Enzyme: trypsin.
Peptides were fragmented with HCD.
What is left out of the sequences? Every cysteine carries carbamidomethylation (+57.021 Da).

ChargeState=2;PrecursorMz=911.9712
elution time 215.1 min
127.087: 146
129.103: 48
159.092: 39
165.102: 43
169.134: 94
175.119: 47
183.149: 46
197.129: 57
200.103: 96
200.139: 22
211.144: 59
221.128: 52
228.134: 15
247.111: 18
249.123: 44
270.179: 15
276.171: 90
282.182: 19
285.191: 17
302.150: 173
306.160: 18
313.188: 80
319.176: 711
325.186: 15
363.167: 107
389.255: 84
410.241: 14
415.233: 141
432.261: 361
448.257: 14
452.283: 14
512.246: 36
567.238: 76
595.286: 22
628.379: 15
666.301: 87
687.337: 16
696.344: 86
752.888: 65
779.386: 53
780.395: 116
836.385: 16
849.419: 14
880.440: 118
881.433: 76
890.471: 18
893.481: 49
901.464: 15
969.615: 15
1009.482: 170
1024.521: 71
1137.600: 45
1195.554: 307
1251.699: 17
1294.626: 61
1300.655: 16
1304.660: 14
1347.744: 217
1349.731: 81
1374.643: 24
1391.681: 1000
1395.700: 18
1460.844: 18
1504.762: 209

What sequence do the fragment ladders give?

The precursor m/z of 911.9712 at charge 2+ translates to a neutral mass of 1821.928 Da.

y series from the C-terminal end, starting value H2O + H+ (19.018):
y1 175.119: +156.101 = R
y2 306.160: +131.041 = M
y4 567.238: +261.078 = a gap consistent with C(+57.02) + T, or M(+15.99) + N
y5 666.301: +99.063 = V
y6 779.386: +113.085 = L/I
y7 880.440: +101.054 = T
y8 1009.482: +129.042 = E
y9 1195.554: +186.072 = W
y10 1294.626: +99.072 = V
y11 1391.681: +97.055 = P
y12 1504.762: +113.081 = L/I
Final y -> MH+: 318.17 = an unread stretch

b series, read from the N-terminus, beginning at a proton (1.007):
b 319.176: +318.169 = an unread stretch
b 432.261: +113.085 = L/I
b 628.379: +196.118 = a gap consistent with P + V

Result: [318.169 Da]LPVWETLV[261.078 Da]MR, incomplete where a mass is shown. Any L could be I.

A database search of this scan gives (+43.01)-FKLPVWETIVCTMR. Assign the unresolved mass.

318.169: (+43.01)-FK, 318.169 by calculation
261.078: C(+57.02)T, 261.078 by calculation
Calculated mass 1821.927 Da; observed 1821.928 Da.

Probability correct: 0.99
Annotation: 159.092: imm. W | 169.134: internal PV-CO | 175.119: y1 | 183.149: internal LP-CO | 197.129: internal PV | 211.144: internal LP | 302.150: b2-NH3 | 306.160: y2 | 319.176: b2 | 415.233: b3-NH3 | 432.261: b3 | 567.238: y4 | 628.379: b5 | 666.301: y5 | 687.337: y11-H2O 2+ | 696.344: y11 2+ | 752.888: y12 2+ | 779.386: y6 | 880.440: y7 | 1009.482: y8 | 1195.554: y9 | 1294.626: y10 | 1374.643: y11-NH3 | 1391.681: y11 | 1504.762: y12